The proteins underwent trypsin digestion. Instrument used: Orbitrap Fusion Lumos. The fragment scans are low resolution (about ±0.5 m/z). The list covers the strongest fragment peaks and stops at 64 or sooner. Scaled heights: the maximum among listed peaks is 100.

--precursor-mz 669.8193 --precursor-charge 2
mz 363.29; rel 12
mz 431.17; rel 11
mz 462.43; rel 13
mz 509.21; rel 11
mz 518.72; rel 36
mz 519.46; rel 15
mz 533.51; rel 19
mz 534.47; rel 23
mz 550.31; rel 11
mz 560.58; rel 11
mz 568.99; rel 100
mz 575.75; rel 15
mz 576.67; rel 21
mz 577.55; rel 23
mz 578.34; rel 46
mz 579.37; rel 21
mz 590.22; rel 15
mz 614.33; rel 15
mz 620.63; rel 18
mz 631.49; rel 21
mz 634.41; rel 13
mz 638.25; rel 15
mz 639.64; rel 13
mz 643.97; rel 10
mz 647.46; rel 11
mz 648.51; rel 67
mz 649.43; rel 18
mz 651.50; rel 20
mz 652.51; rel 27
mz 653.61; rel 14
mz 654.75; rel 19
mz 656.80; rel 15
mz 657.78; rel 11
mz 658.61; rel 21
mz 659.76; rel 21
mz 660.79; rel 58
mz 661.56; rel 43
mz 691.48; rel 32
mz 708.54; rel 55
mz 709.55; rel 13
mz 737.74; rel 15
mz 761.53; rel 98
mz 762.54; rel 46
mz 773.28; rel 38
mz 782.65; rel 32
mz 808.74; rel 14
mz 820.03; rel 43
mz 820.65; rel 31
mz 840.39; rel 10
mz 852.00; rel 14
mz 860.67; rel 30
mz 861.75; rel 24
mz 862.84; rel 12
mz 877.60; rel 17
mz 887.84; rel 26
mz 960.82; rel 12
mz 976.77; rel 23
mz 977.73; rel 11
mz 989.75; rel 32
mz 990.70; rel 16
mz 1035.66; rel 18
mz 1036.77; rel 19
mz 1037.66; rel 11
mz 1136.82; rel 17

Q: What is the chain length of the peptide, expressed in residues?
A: The peptide is 12 residues long.

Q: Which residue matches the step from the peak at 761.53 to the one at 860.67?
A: Observed difference: 99.14. Matching residue: valine (V). Residue mass: 99.07.

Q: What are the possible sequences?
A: AMM[+15.9949]EVIDAVESK
ID confidence: probable, 95%
Could also be: -

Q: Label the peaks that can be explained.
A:
y3+: 363.29
y4+: 462.43
y5+: 533.51
a5+: 550.31
y10++: 568.99
b5+: 578.34
b5+ iso1: 579.37
y6-NH3+: 631.49
y6+: 648.51
y6+ iso1: 649.43
parent-H2O++: 660.79
b6+: 691.48
y7+: 761.53
y7+ iso1: 762.54
y8+: 860.67
b8+: 877.60
y9+: 989.75
y9+ iso1: 990.70
y10+: 1136.82